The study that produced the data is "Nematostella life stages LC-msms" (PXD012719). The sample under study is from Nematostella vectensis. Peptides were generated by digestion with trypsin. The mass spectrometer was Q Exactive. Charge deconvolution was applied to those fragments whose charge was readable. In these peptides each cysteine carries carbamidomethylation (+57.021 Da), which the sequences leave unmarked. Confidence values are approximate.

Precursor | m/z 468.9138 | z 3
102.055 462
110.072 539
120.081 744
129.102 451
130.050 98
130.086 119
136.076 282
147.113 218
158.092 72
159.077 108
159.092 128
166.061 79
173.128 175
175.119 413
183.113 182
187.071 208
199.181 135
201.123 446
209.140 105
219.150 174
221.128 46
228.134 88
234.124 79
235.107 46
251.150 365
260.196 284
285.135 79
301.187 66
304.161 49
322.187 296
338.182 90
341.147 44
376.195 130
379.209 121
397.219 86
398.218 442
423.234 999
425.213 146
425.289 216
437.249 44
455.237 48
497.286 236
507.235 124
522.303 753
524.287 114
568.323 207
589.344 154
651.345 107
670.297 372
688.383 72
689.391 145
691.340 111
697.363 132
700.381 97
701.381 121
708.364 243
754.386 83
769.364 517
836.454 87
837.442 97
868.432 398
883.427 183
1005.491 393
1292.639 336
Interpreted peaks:
m/z 175.119: y1 +R
m/z 322.187: y2 +F
m/z 423.234: y3 +T
m/z 522.303: y4 +V
m/z 651.345: y5 +E
m/z 708.364: y6 +G
m/z 251.150: b2 +IH
m/z 398.218: b3 +F
m/z 497.286: b4 +V
m/z 568.323: b5 +A
m/z 697.363: b6 +E
m/z 754.386: b7 +G
m/z 883.427: b8 +E
m/z 158.092: y1-NH3
m/z 691.340: y6-NH3
m/z 159.077: internal EG-CO
m/z 173.128: internal VT-CO
m/z 183.113: internal VT-H2O
m/z 187.071: internal EG
m/z 201.123: internal VT
m/z 285.135: internal HF
m/z 455.237: internal HFVA
m/z 102.055: imm(E)
m/z 110.072: imm(H)
m/z 120.081: imm(F)
Hits: {"IHFVAEGEVTFR": "99%"}
Mods: none | Calculated mass: 1403.7197 Da | Error: -0.1 ppm | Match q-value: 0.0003 | Protein: Histidine kinase/HSP90-like ATPase domain-containing protein (NEMVEDRAFT_v1g181671, A7RT97) | Organism: Nematostella vectensis | Observed mass: 1403.720 Da